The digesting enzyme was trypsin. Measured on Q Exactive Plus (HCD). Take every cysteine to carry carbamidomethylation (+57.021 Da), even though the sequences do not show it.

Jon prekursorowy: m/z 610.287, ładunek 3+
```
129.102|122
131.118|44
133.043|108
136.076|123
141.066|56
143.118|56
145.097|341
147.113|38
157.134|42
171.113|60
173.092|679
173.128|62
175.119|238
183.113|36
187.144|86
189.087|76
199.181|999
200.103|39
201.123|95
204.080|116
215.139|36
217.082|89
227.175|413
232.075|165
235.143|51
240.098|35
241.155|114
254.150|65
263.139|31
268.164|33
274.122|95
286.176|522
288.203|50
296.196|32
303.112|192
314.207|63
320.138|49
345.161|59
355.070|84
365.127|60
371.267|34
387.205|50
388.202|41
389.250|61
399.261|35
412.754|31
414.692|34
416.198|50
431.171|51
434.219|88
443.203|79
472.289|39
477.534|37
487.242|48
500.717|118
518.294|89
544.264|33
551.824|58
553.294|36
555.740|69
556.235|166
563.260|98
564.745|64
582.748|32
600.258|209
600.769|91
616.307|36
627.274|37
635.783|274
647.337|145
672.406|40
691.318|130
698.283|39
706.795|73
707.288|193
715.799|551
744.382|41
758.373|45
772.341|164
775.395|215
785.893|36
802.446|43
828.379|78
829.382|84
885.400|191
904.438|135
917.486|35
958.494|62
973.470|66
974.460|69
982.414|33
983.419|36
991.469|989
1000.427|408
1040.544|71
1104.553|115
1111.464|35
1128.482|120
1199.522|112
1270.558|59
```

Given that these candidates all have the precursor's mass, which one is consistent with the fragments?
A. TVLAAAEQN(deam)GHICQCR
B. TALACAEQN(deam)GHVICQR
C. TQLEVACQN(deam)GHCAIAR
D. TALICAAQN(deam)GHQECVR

Answer: D
Matched ions (b and y): 3 for A, 5 for B, 1 for C and 20 for D.

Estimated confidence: very strong
Peak identities:
133.043,C(cam) immonium
145.097,a2
173.092,b2
175.119,y1
199.181,internal LI-CO
200.103,internal AQ
204.080,internal CA-CO
227.175,internal LI
232.075,internal CA
268.164,b3-H2O
274.122,internal IC
286.176,b3
303.112,internal CAA
345.161,internal ICA
371.267,a4
387.205,internal LIC
399.261,b4
414.692,y6(2+)
416.198,internal ICAA
431.171,internal CAAQ
434.219,y3
443.203,y7(2+)
500.717,y8(2+)
555.740,y9-H2O(2+)
556.235,y9-NH3(2+)
563.260,y4
564.745,y9(2+)
627.274,y11-NH3(2+)
635.783,y11(2+)
691.318,y5
706.795,y12-H2O(2+)
707.288,y12-NH3(2+)
715.799,y12(2+)
772.341,y13(2+)
828.379,y6
885.400,y7
982.414,y8-H2O
983.419,y8-H2O 13C
1000.427,y8
1111.464,y9-NH3
1128.482,y9
1199.522,y10
1270.558,y11